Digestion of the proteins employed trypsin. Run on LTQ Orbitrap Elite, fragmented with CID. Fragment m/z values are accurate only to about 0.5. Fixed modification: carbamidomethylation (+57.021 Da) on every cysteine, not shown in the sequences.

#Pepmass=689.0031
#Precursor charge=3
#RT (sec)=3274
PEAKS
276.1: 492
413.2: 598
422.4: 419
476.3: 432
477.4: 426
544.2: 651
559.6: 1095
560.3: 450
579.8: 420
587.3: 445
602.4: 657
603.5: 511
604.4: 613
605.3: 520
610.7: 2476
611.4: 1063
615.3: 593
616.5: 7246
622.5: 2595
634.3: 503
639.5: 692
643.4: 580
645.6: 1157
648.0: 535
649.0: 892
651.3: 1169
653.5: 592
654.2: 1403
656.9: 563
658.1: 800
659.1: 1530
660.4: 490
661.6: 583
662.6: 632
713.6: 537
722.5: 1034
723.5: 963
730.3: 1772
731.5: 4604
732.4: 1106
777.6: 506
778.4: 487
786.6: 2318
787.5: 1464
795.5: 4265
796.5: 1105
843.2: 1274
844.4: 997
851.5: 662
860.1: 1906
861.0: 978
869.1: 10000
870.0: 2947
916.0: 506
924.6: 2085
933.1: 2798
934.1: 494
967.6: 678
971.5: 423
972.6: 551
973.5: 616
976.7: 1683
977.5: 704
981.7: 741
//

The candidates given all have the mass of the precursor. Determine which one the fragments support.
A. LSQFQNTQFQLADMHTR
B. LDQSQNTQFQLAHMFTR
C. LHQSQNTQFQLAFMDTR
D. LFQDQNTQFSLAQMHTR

A
Matched b and y ion counts: 16 for A, 4 for B, 4 for C and 5 for D.

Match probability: 0.99
Identified fragments: 276.1 y(2) | 413.2 y(3) | 476.3 b(4) | 544.2 y(4) | 559.6 y(9)++ | 622.5 y(15)+++ | 651.3 y(16)+++ | 659.1 y(5) | 730.3 y(6) | 731.5 y(12)++ | 795.5 y(13)++ | 843.2 y(7) | 869.1 y(14)++ | 933.1 y(15)++ | 971.5 y(8) | 976.7 y(16)++